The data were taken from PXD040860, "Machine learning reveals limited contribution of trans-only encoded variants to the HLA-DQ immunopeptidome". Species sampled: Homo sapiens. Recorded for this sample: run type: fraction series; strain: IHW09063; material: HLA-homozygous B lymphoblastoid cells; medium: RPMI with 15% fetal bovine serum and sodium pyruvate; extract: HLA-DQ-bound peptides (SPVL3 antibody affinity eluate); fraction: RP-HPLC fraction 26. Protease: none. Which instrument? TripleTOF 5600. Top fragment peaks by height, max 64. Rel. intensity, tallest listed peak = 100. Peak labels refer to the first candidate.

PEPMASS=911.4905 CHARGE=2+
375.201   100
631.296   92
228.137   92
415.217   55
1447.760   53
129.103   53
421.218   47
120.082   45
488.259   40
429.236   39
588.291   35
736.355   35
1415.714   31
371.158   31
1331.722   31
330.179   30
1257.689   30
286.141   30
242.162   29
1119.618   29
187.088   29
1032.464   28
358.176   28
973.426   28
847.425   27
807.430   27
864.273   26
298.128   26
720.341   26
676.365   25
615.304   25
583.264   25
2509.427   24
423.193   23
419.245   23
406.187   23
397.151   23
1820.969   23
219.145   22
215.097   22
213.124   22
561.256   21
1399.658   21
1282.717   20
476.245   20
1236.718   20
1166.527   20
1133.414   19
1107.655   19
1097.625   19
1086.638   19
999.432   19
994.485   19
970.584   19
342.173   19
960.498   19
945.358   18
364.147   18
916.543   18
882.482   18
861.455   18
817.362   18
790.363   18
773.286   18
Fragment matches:
* 228.14 = b2 +VQ
* 375.20 = b3 +F
* 736.36 = b6 +VFD
* 1447.76 = b13
* 358.18 = b3-NH3
* 790.36 = b7-NH3
* 120.08 = F immonium
Peptide matches:
1) VQFVFDAVTDVIIKNN	about even
Observed mass: 1820.966 Da